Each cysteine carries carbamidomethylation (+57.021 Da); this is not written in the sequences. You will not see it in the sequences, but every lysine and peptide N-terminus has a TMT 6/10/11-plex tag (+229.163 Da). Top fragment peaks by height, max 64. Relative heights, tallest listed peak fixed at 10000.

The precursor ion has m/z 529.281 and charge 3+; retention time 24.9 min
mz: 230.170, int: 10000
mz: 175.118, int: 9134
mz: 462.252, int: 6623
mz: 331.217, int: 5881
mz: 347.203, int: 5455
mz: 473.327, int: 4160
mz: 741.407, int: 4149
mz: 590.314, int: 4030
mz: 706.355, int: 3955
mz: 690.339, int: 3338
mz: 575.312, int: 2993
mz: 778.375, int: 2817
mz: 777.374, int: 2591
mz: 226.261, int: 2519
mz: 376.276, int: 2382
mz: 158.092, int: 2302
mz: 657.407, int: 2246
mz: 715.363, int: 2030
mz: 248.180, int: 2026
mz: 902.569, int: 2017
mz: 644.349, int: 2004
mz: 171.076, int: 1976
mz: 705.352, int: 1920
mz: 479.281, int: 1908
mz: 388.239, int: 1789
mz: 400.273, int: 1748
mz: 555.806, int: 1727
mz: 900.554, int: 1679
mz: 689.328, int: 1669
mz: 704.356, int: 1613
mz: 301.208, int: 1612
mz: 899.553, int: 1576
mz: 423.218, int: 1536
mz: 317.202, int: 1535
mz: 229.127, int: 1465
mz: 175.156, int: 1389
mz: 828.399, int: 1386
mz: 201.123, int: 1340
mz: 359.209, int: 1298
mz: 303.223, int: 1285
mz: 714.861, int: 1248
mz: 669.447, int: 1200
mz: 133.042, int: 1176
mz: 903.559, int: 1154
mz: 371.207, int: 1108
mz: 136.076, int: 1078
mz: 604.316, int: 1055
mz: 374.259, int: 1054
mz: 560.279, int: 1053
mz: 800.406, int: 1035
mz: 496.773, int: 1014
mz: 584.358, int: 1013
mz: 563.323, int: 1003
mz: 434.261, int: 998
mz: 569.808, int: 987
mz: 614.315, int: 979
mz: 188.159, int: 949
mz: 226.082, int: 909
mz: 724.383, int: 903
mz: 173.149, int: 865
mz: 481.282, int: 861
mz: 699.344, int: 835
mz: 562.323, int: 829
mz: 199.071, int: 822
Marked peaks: immonium C(cam) 133.042; y1-NH3 158.092; y1 175.118; cleaved tag 230.170; a1 331.217; b1 359.209; y6++ 371.207; b5++ 423.218; b3 560.279; b8++ 569.808; y10++ 614.315; y5 644.349; b4 689.328; b10++ 706.355; y6-NH3 724.383; y6 741.407; b5-NH3 828.399
First choice: ENSERPPVCLR, 0.99
Molecular formula: C63[13C]4H113N20[15N]O21S
Monoisotopic mass: 1584.8245 Da
Cleavages seen: 7 of 10
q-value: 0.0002
Protein match: Bromodomain-containing protein 1 (BRD1, O95696)
Species: Homo sapiens
Observed mass: 1584.821 Da

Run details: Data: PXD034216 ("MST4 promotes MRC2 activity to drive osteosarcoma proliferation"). Material from Homo sapiens was analysed. Experimental condition: strain: SaOS-2; material: osteosarcoma cells; tmt mix: MST4 overexpression and empty vector control, three replicates each. Proteins were cut into peptides with trypsin. Note that the data were acquired on Orbitrap Fusion with HCD fragmentation.